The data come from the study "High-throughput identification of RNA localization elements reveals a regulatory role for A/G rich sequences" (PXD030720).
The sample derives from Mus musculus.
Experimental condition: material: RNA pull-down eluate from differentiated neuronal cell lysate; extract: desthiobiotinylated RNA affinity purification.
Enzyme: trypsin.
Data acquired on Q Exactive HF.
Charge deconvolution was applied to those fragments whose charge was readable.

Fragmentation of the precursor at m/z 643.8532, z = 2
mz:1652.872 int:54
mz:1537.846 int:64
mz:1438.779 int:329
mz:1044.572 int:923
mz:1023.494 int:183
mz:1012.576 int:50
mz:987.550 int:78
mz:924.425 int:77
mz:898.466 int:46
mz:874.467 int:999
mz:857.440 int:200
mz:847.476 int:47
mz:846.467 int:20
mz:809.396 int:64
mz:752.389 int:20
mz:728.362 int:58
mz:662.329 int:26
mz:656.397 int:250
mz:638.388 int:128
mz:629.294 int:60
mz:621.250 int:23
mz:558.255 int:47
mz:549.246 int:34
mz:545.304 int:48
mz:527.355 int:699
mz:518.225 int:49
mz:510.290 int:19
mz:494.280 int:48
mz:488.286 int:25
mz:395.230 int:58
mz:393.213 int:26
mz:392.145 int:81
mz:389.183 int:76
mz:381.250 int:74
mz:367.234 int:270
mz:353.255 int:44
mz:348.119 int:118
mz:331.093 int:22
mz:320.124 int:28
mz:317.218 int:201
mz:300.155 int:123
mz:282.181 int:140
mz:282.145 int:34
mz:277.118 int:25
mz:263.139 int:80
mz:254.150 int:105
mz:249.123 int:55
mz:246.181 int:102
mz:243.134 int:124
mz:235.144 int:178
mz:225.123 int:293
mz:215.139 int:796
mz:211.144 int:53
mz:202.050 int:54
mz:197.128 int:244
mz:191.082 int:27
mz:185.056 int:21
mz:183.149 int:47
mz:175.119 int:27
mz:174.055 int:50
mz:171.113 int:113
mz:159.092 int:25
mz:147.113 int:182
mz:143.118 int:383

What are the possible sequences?
ELGIW[Dioxidation]EPLAVK, 0.90

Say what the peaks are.
y7	874.47
y9	1044.57
a2	215.14
y5	527.36
internal LG-CO	143.12
b2-H2O	225.12
y6	656.40
y3	317.22
y7-NH3	857.44
y1	147.11
internal PLA	282.18
y6-H2O	638.39
b2	243.13
b3	300.16
internal W[Dioxidation]E	348.12
internal LG	171.11
y2	246.18
y8	987.55
internal GIW[Dioxidation]	389.18
internal PLAV	381.25
b4-H2O	395.23
internal PL	211.14
internal GIW[Dioxidation]E	518.23
y8²⁺	494.28
internal IW[Dioxidation]EP	558.26
internal PL-CO	183.15
b3-H2O	282.15
internal W[Dioxidation]E-CO	320.12
Imm-W	159.09

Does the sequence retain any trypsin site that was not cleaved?
No.

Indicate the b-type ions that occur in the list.
b2 and b3.

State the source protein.
T-complex protein 1 subunit gamma (Cct3, P80318), residues 492 to 502.